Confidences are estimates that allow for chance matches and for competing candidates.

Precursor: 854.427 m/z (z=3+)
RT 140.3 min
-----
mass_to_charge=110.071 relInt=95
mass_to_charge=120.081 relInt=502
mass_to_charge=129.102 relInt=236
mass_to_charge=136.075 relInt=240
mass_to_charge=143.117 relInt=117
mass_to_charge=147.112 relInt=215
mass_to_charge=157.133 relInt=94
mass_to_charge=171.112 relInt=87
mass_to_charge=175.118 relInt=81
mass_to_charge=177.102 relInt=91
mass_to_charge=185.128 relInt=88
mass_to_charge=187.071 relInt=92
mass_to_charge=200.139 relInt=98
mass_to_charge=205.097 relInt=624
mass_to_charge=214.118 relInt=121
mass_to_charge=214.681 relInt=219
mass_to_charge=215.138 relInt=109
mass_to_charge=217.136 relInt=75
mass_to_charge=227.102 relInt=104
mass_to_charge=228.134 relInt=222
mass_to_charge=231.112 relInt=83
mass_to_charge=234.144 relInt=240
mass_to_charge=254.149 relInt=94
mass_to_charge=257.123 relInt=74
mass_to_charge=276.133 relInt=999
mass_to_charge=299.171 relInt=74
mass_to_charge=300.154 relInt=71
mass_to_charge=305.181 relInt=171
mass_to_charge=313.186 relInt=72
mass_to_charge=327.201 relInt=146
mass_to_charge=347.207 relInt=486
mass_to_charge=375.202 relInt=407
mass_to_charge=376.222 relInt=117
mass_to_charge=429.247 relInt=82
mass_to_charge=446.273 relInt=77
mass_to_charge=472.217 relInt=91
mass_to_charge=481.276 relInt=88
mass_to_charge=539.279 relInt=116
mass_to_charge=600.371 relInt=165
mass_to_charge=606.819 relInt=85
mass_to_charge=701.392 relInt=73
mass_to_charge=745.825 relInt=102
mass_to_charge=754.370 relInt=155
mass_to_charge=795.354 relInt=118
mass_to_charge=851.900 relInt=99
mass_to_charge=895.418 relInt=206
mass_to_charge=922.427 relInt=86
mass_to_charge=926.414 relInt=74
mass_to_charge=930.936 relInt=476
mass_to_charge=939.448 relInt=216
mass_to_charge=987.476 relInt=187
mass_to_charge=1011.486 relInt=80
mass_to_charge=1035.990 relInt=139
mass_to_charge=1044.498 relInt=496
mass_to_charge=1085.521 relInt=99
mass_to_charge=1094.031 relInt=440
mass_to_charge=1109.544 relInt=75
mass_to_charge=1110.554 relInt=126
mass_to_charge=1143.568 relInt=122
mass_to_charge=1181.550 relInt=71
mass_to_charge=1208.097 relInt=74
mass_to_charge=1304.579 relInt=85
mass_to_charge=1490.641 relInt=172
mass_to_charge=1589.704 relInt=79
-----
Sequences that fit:
1) FGAVVNIASIVGETGNAGQTNYAASK and a sodium ion in place of a proton (+21.982 Da), position not fixed by the fragments [0.90]
Peak labels: 147.11: y1+; 234.14: y2+; 305.18: y3+; 376.22: y4+; 539.28: y5+; 754.37: y7+; 939.45: y9+; 1181.55: y12+; 1490.64: y15+; 745.83: y15++; 1589.70: y16+; 795.35: y16++; 851.90: y17++; 895.42: y18++; 930.94: y19++; 987.48: y20++; 1044.50: y21++; 1094.03: y22++; 1143.57: y23++; 205.10: b2+; 276.13: b3+; 375.20: b4+; 701.39: b7+; 129.10: y1-H2O+; 922.43: y9-NH3+; 1035.99: y21-NH3++; 1085.52: y22-NH3++; 177.10: a2+; 347.21: a4+; 143.12: AV-CO internal; 157.13: IA-CO internal; 171.11: AV internal; 185.13: IA internal; 200.14: NI-CO internal; 214.12: VN internal; 228.13: NI internal; 257.12: AGQ internal; 299.17: NIA internal; 313.19: VVN internal; 327.20: VNI internal; 120.08: imm F; 136.08: imm Y

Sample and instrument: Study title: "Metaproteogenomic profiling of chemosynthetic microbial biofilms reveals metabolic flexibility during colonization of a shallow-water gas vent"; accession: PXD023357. Proteins were cut into peptides with trypsin.